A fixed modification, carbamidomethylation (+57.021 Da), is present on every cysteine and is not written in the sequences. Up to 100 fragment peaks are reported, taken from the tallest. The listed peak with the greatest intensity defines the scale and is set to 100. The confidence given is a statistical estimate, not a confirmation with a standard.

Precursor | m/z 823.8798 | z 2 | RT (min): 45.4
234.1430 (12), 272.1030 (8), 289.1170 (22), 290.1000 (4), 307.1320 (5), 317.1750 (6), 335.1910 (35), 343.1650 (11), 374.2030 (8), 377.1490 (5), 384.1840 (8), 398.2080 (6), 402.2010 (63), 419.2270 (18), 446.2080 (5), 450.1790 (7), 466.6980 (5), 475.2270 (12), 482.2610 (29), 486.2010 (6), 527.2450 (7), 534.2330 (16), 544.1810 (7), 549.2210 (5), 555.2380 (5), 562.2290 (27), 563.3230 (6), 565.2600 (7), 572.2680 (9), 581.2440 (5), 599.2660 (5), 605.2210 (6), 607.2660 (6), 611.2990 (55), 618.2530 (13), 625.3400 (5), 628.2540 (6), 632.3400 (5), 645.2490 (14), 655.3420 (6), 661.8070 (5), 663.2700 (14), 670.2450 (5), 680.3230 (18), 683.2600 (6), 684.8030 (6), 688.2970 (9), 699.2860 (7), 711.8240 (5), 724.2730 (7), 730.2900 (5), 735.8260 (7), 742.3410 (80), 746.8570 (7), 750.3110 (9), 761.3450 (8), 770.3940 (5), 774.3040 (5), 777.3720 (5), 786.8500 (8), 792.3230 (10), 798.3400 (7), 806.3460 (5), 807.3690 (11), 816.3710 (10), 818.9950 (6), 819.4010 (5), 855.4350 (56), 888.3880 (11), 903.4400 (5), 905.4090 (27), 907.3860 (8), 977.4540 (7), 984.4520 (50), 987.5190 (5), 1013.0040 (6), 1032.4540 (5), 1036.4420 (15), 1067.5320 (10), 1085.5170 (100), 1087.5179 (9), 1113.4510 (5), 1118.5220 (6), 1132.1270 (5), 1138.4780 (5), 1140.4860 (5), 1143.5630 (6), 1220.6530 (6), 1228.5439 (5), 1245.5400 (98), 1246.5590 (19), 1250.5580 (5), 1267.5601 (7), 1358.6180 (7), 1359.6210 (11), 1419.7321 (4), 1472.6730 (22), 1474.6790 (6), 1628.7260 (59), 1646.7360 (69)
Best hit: SSNLCTEIMEFTSK
ID confidence: 0.99
Modifications: only the fixed ones; Molecular formula: C68H111N17O26S2; Calculated monoisotopic mass: 1645.7328 Da; Precursor error: +7.5 ppm; Cleavages seen: 11 of 13; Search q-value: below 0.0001; Measured neutral mass: 1645.745 Da; Residues whose order the peaks leave open: S13-K14
Fragment ions: [(234.14, "y2"), (289.12, "b3"), (335.19, "y3"), (374.20, "a4"), (384.18, "b4-H2O"), (402.20, "b4"), (482.26, "y4"), (534.23, "a5"), (562.23, "b5"), (611.30, "y5"), (663.27, "b6"), (742.34, "y6"), (774.30, "b7-H2O"), (792.32, "b7"), (855.44, "y7"), (888.39, "b8-NH3"), (905.41, "b8"), (984.45, "y8"), (1036.44, "b9"), (1085.52, "y9"), (1228.54, "y10-NH3"), (1245.54, "y10"), (1358.62, "y11"), (1359.62, "y11 M+1"), (1472.67, "y12"), (1646.74, "parent")]

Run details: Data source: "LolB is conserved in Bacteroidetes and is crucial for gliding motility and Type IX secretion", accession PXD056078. Source species: Flavobacterium johnsoniae. The digest was prepared with trypsin. Note that the instrument was timsTOF Pro.